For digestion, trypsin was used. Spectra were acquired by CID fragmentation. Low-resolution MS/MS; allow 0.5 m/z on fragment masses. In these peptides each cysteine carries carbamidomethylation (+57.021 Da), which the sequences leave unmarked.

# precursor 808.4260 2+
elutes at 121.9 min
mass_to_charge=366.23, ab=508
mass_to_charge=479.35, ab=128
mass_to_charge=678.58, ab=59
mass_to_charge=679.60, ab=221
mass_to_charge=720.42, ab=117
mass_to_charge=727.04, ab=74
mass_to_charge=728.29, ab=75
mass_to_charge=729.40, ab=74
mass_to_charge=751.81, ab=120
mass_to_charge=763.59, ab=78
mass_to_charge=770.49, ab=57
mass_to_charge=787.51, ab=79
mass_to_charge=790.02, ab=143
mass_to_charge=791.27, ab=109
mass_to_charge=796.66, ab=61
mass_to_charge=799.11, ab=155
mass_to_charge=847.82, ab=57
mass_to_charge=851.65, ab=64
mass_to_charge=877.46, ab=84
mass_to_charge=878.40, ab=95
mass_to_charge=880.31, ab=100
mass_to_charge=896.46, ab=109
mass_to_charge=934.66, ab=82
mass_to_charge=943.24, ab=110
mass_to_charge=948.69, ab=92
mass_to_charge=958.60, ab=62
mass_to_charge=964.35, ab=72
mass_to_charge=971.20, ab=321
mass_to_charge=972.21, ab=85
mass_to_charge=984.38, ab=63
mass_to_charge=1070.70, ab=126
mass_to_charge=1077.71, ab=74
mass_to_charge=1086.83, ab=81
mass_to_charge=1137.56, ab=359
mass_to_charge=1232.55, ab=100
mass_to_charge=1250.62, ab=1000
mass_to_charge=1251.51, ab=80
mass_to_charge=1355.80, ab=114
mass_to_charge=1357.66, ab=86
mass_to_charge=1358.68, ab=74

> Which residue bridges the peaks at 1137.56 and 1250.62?
A gap of 113.06 fits leucine or isoleucine (L/I), residue mass 113.08.

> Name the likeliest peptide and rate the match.
IFDYEDIQLIPNK[+8.0142] (0.99)

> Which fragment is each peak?
y3 (366.23) | y4 (479.35) | y11++ (678.58) | y6 (720.42) | y12++ (751.81) | b7-H2O (878.40) | b7 (896.46) | y8 (948.69) | y9 (1077.71) | b9 (1137.56) | b10 (1250.62) | b10 isotope (1251.51) | y11 (1355.80)

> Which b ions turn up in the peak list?
b7, b9 and b10.

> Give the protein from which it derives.
GMP reductase (guaC, A6QGN9), residues 3 to 15.